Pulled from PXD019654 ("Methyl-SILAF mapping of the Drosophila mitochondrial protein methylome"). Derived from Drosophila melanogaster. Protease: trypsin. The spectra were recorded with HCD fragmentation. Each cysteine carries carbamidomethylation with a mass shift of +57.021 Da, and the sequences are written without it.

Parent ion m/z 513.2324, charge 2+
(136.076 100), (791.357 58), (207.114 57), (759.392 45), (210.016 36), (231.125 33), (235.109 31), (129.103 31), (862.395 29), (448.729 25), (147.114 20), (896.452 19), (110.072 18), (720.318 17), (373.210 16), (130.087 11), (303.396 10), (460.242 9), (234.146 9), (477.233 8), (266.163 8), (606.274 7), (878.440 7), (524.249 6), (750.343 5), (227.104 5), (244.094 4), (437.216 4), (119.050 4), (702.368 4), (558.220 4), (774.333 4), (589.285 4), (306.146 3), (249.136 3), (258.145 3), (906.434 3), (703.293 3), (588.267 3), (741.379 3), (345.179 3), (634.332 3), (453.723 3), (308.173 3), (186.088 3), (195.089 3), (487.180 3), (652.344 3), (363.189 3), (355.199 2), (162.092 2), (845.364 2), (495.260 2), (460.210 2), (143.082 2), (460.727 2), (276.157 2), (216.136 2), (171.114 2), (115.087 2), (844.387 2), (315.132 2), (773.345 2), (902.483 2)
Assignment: YAANENESK [99%]
Modifications: none
Formula: C42H64N12O18
Backbone bonds with an ion: 8 of 8
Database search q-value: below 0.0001
Observed mass: 1024.450 Da
What each peak is:
(136.076 100) immonium Y, (791.357 58) y7, (207.114 57) a2, (759.392 45) none, (210.016 36) none, (231.125 33) none, (235.109 31) b2, (129.103 31) y1-H2O, (862.395 29) y8, (448.729 25) none, (147.114 20) y1, (896.452 19) none, (110.072 18) none, (720.318 17) y6, (373.210 16) none, (130.087 11) y1-NH3, (303.396 10) none, (460.242 9) none, (234.146 9) y2, (477.233 8) y4, (266.163 8) none, (606.274 7) y5, (878.440 7) none, (524.249 6) none, (750.343 5) none, (227.104 5) none, (244.094 4) internal NE, (437.216 4) none, (119.050 4) none, (702.368 4) none, (558.220 4) none, (774.333 4) y7-NH3, (589.285 4) none, (306.146 3) b3, (249.136 3) none, (258.145 3) none, (906.434 3) none, (703.293 3) y6-NH3, (588.267 3) y5-H2O, (741.379 3) none, (345.179 3) y3-H2O, (634.332 3) none, (453.723 3) none, (308.173 3) none, (186.088 3) internal AN, (195.089 3) none, (487.180 3) internal NENE, (652.344 3) none, (363.189 3) y3, (355.199 2) none, (162.092 2) none, (845.364 2) y8-NH3, (495.260 2) none, (460.210 2) y4-NH3, (143.082 2) internal AA, (460.727 2) none, (276.157 2) none, (216.136 2) y2-H2O, (171.114 2) none, (115.087 2) internal AA-CO, (844.387 2) y8-H2O, (315.132 2) internal ANE, (773.345 2) y7-H2O, (902.483 2) none